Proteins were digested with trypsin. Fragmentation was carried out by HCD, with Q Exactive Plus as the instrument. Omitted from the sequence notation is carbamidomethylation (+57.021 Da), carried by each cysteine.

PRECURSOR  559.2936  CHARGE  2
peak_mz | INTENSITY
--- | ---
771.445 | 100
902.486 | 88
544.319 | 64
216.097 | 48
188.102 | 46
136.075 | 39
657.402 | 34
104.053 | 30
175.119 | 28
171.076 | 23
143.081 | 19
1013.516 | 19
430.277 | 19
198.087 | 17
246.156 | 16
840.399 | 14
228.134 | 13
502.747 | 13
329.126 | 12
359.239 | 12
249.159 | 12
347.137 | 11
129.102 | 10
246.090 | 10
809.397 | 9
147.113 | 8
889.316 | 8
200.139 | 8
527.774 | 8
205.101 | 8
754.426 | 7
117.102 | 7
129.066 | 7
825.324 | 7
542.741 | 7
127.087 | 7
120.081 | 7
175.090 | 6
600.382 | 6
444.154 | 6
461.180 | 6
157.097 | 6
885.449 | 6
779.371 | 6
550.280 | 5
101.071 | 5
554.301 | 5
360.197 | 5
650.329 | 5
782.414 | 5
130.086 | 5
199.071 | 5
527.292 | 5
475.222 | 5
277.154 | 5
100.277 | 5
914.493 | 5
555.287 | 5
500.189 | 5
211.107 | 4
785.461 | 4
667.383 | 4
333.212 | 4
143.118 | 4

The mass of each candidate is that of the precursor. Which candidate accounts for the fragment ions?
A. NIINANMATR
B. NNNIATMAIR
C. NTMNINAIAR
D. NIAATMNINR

C, which is NTMNINAIAR. Count the b and y ions that match: 2 for A, 2 for B, 11 for C and 2 for D.

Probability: 99%
Fragment annotation:
104.053,imm. M
175.119,y1
188.102,a2
198.087,b2-H2O
199.071,b2-NH3
200.139,internal NI-CO
216.097,b2
228.134,internal NI
246.090,internal MN
246.156,y2
329.126,b3-H2O
347.137,b3
359.239,y3
430.277,y4
444.154,b4-NH3
461.180,b4
527.292,y5-NH3
544.319,y5
550.280,parent-H2O²⁺
657.402,y6
754.426,y7-NH3
771.445,y7
902.486,y8